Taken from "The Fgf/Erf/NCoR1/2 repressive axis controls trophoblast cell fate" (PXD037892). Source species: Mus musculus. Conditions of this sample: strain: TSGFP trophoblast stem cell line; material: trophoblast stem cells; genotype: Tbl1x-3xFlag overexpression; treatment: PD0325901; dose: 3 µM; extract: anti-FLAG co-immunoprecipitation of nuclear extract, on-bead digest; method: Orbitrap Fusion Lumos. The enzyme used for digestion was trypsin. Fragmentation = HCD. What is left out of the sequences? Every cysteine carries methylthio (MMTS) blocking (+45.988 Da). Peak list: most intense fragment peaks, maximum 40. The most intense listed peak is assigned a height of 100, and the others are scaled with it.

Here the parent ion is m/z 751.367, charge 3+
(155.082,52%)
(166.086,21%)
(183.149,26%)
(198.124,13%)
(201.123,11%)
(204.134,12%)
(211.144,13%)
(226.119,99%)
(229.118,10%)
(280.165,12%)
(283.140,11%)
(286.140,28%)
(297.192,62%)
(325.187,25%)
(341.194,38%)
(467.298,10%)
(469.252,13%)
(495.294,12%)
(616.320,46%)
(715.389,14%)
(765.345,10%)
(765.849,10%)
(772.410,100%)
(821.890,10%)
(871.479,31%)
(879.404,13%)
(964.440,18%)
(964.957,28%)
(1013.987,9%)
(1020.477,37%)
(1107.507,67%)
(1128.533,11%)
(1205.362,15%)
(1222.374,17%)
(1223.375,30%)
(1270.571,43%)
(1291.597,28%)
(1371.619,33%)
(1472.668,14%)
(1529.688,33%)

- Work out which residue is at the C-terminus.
  That is lysine (K).

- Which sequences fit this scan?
  GPAVGIDLGTTYSCVGVFQHGK
Assignment confidence: near certain

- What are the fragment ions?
  772.410 y7+, 226.119 b3+, 1107.507 y10+, 297.192 a4+, 155.082 b2+, 616.320 y5+, 1270.571 y11+, 341.194 y3+, 1020.477 y9+, 1371.619 y12+, 1529.688 y14+, 871.479 y8+, 286.140 internal-GID, 325.187 b4+, 1472.668 y13+, 715.389 y6+, 198.124 a3+, 879.404 y16++, 469.252 y4+, 204.134 y2+, 495.294 b6+, 201.123 internal-ID-CO, 765.849 y14++ iso1, 765.345 y14++, 821.890 y15++, 467.298 a6+, 229.118 internal-ID, 1013.987 y19++

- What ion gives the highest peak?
  The peak at m/z 772.410 belongs to y7+, i.e. the last 7 residues (GVFQHGK), charge 1+.

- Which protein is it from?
  Heat shock cognate 71 kDa protein (Hspa8, P63017), residues 4 to 25.